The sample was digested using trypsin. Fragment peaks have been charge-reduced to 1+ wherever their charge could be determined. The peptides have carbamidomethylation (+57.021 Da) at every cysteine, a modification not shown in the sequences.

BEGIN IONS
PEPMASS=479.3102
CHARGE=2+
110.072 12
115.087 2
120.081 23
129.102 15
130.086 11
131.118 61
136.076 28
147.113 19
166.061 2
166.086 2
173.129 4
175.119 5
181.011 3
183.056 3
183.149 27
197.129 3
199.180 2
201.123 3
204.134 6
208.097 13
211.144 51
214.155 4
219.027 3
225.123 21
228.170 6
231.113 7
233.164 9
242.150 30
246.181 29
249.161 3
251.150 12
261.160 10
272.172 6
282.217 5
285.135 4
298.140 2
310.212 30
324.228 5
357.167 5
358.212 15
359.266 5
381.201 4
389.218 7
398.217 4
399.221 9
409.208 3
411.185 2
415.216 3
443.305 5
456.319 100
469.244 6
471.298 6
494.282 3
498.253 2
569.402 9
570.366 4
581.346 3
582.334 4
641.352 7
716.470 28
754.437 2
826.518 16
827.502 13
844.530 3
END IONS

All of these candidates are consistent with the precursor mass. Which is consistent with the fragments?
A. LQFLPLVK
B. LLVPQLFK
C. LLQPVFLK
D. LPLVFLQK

A = LQFLPLVK. Tally of matched b and y ions: 9 for A, 2 for B, 2 for C and 5 for D.

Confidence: confident
Fragment matches:
| m/z | ion |
|---|---|
| 120.081 | Imm-F |
| 129.102 | y1-H2O |
| 130.086 | y1-NH3 |
| 147.113 | y1 |
| 183.149 | internal LP-CO |
| 211.144 | internal LP |
| 214.155 | a2 |
| 225.123 | b2-NH3 |
| 228.170 | y2-H2O |
| 233.164 | internal FL-CO |
| 242.150 | b2 |
| 246.181 | y2 |
| 261.160 | internal FL |
| 310.212 | internal PLV |
| 324.228 | internal LPL |
| 358.212 | internal FLP |
| 359.266 | y3 |
| 389.218 | b3 |
| 456.319 | y4 |
| 471.298 | internal FLPL |
| 569.402 | y5 |
| 581.346 | b5-H2O |
| 582.334 | b5-NH3 |
| 716.470 | y6 |
| 827.502 | y7-NH3 |
| 844.530 | y7 |